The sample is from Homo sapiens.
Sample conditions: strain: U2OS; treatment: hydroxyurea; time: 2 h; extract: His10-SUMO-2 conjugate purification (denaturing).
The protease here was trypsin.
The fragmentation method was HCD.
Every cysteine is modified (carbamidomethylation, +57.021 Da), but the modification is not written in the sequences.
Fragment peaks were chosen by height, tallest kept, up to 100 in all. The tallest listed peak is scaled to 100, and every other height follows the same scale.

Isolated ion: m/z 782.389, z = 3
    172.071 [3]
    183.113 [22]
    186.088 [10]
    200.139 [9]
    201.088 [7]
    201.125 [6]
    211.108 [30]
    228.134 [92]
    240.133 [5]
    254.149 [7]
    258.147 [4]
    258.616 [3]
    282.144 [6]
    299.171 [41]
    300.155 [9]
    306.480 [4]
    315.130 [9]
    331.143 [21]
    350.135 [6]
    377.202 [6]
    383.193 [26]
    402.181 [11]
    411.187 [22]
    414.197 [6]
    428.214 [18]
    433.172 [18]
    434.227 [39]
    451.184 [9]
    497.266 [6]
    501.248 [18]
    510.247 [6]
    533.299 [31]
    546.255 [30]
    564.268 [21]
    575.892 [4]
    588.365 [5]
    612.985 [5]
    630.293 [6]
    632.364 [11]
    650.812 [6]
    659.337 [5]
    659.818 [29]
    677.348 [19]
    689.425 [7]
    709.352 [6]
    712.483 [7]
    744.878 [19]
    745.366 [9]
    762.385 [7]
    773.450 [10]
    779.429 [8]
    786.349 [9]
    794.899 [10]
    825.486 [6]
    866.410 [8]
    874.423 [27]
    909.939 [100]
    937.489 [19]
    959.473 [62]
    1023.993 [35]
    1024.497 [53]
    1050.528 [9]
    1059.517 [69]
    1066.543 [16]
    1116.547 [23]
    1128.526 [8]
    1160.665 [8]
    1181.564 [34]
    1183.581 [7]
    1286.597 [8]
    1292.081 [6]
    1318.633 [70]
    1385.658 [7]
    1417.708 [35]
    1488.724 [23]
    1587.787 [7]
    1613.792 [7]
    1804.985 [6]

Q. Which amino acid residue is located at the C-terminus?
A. That is lysine (K).

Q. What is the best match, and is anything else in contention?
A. LNAEVACVAVHDESAFVVGTEK, probability 99%

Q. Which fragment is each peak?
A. 909.94 = y17++, 228.13 = b2+, 1318.63 = y12+, 1059.52 = y20++, 959.47 = y18++, 1024.50 = y19++ isotope, 299.17 = b3+, 434.23 = y4+, 1417.71 = y13+, 1023.99 = y19++, 1181.56 = y11+, 533.30 = y5+, 211.11 = b2-NH3+, 659.82 = y12++, 874.42 = y16++, 1488.72 = y14+, 1116.55 = y21++, 411.19 = b4-NH3+, 331.14 = int(VAC), 937.49 = y9+, 744.88 = y14++, 428.21 = b4+, 1066.54 = y10+, 632.36 = y6+, 402.18 = int(ACVA), 186.09 = int(NA), 315.13 = int(NAE), 200.14 = a2+, 300.16 = int(AEV), 779.43 = y7+, 1587.79 = y15+, 201.09 = int(AE), 650.81 = y12-H2O++, 709.35 = y13++, 414.20 = int(NAEV), 377.20 = y3+, 510.25 = b5-NH3+, 282.14 = b3-NH3+, 258.15 = y2-H2O+